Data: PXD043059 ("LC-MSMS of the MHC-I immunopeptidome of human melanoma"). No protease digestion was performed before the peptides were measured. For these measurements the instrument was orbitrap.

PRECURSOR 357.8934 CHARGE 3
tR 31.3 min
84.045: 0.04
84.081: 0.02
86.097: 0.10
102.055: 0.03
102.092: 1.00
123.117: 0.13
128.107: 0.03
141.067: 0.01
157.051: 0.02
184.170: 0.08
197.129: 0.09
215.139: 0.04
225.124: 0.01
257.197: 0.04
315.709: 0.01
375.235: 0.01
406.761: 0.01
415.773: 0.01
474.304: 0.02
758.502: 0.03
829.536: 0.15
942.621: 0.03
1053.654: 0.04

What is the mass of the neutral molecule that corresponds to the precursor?
Using (m/z − 1.00728) × 3, the mass is 1070.658 Da.

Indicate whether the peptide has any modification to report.
No, there is none to report.

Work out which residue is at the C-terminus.
Residue: leucine or isoleucine (L/I).

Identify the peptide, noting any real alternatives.
ELAKRVSRL
Estimated confidence: 0.99

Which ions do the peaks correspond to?
84.045 is imm E-H2O | 84.081 is imm K-NH3 | 86.097 is imm L/I | 102.055 is a1+ | 215.139 is a2+ | 225.124 is b2-H2O+ | 315.709 is y5++ | 375.235 is y3+ | 406.761 is y7-NH3++ | 474.304 is y4+ | 758.502 is y6+ | 829.536 is y7+ | 942.621 is y8+

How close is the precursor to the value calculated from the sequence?
m/z calculated: 357.8926. Resulting error: +2.2 ppm.

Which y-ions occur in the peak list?
y3, y4, y5, y6, y7 and y8.